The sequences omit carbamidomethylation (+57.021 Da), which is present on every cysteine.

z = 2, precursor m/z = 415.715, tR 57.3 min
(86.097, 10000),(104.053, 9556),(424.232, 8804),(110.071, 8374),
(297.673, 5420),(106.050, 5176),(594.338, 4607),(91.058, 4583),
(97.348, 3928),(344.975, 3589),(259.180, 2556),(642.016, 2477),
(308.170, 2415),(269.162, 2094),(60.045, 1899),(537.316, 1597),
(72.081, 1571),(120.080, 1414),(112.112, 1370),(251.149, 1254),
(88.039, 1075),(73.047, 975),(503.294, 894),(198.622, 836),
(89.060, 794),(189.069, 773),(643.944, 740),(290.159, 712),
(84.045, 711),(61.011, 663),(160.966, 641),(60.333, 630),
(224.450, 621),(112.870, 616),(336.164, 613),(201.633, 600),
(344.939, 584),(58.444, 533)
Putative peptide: [Delta:H(2)C(2)]-LFHLGMS
Confidence: 85%
Calculated monoisotopic mass: 829.4156 Da | Cleavages seen: 4 of 6 | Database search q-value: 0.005 | Source protein: Sulfide:quinone oxidoreductase, mitochondrial (SQOR, A0A8C0RIL1) | Residues: 444-450 | Species: Canis lupus | Measured neutral mass: 829.415 Da | Residues the ladder does not order: L1-H3
Ion assignments:
mz,ion
86.10,imm L/I
104.05,imm M
424.23,b(3)
110.07,imm H
297.67,b(5)++
106.05,y(1)
594.34,b(5)
259.18,a(2)
308.17,int HLG
269.16,b(4)++
60.05,imm S
537.32,b(4)
120.08,imm F
112.11,a(1)
251.15,int HL
88.04,y(1)-H2O
189.07,int GM

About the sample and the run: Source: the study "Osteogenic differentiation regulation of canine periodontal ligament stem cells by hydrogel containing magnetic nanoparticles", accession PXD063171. Species sampled: Canis lupus lupus. Sample conditions: material: periodontal ligament stem cells. The sample was digested using trypsin. Measured on Q Exactive.